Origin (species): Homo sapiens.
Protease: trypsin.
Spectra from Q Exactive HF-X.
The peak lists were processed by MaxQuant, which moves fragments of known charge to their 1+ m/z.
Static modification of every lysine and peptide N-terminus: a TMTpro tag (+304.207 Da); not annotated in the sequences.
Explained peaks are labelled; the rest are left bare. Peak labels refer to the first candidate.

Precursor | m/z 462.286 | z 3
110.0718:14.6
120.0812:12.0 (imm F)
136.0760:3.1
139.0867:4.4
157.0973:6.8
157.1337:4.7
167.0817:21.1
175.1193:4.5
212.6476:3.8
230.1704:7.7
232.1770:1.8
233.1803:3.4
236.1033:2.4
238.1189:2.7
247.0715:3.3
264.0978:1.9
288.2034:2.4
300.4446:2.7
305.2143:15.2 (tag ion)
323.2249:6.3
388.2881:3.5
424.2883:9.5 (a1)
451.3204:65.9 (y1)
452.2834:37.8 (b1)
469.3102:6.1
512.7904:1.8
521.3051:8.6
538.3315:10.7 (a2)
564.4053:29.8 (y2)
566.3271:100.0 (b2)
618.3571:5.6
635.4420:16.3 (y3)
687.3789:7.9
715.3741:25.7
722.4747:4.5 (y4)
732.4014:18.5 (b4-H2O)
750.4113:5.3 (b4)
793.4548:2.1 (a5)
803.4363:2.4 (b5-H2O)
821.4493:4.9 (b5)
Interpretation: FNPSALK 99%
PTMs: only the fixed ones | Bonds covered: 6 of 6 | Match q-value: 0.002 | Precursor neutral mass: 1383.836 Da